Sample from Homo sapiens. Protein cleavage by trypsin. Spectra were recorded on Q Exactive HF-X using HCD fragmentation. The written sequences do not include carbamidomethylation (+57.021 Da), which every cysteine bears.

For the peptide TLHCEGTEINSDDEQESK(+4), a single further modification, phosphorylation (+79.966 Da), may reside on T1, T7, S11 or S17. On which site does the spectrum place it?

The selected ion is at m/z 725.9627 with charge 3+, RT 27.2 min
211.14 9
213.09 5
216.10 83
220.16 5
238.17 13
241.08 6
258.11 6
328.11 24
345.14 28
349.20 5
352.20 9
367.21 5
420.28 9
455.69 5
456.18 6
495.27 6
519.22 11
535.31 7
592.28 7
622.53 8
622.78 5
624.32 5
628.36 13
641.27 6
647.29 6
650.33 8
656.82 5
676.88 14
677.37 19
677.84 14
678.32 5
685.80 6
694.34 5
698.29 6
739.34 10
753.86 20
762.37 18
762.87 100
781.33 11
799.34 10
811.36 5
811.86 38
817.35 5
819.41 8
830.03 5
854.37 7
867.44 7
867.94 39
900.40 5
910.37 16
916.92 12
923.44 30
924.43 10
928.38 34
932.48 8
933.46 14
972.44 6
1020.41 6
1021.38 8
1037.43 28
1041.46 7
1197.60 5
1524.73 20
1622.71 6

b7 at 799.34, b8 at 928.38 and y8 at 1021.38 will fit S11 but will not fit T7. Evidence: y2 at 238.17, y6 at 739.34 and y7 at 854.37. Fits S11. Does not fit S17. A modification at S11 accounts for b3 at 352.20, b7 at 799.34 and b8 at 928.38, whereas one at T1 does not. The site is S11, and the peptide is written TLHCEGTEINS(ph)DDEQESK(+4).

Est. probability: 99%
Peak annotations:
y2-H2O 220.16
y2 238.17
int(QES) 345.14
y3-H2O 349.20
b3 352.20
y3 367.21
b8-H2O++ 455.69
y4 495.27
y9-H3PO4++ 519.22
y5 624.32
b5 641.27
b6 698.29
y6 739.34
b7-H2O 781.33
b7 799.34
y7 854.37
b8-H2O 910.37
b8 928.38
y8 1021.38
y9-H3PO4 1037.43
b9 1041.46